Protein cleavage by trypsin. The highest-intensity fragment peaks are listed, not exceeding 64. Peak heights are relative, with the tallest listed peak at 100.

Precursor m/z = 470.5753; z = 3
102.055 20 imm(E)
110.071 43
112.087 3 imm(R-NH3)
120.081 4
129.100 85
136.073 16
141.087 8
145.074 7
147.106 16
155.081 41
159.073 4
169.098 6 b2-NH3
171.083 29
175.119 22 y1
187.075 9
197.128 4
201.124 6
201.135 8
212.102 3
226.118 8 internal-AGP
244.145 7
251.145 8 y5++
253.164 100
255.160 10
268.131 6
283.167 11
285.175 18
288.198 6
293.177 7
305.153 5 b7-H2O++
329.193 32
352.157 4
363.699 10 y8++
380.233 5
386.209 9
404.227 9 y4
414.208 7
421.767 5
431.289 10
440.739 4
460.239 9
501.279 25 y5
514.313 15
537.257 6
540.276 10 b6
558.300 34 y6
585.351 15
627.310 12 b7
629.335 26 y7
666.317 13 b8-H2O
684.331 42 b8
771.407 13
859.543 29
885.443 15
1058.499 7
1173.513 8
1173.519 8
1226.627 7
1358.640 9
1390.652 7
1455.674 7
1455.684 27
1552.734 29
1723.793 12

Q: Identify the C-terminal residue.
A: Arginine, symbol R.

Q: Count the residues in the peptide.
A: Residues: 16.

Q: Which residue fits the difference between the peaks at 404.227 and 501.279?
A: Difference 97.052, in line with proline (P) (residue mass 97.053).

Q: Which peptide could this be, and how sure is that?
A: KGEAGPSGPAGPTGAR [almost certain]

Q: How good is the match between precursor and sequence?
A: -1.3 ppm, based on a calculated m/z of 470.5759.

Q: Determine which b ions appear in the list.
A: b6, b7 and b8.